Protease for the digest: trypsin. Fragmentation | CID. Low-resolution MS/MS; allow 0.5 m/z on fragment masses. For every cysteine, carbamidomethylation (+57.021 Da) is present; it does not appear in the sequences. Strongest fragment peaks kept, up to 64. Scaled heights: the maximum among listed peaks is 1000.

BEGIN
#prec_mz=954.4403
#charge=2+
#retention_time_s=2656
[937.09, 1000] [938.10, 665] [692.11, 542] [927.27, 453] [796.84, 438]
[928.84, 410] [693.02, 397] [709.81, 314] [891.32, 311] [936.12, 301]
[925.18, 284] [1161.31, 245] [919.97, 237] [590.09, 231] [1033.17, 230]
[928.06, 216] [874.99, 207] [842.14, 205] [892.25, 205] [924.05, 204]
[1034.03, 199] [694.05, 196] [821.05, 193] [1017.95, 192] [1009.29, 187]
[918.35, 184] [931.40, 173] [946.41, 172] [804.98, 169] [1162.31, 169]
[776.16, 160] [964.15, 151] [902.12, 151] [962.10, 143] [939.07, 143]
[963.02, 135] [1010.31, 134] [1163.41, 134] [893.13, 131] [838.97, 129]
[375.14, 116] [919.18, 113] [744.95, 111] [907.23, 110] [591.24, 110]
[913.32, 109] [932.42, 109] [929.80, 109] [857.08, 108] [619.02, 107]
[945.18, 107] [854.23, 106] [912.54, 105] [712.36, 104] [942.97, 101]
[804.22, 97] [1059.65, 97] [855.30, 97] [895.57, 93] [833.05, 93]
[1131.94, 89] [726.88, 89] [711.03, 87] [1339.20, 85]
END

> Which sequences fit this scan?
#1 EATTSQEGAAADWSQSIR, secure

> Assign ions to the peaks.
375.14  y3
590.09  y5
591.24  y5 13C
709.81  y13++
776.16  y6
804.22  b8
854.23  y16++
857.08  b9-H2O
874.99  b9
891.32  y7
892.25  y7 13C
962.10  y8
1033.17  y9
1161.31  y11
1162.31  y11 13C

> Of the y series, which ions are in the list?
y3, y5, y6, y7, y8, y9, y11, y13 and y16.

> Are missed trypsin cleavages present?
Zero.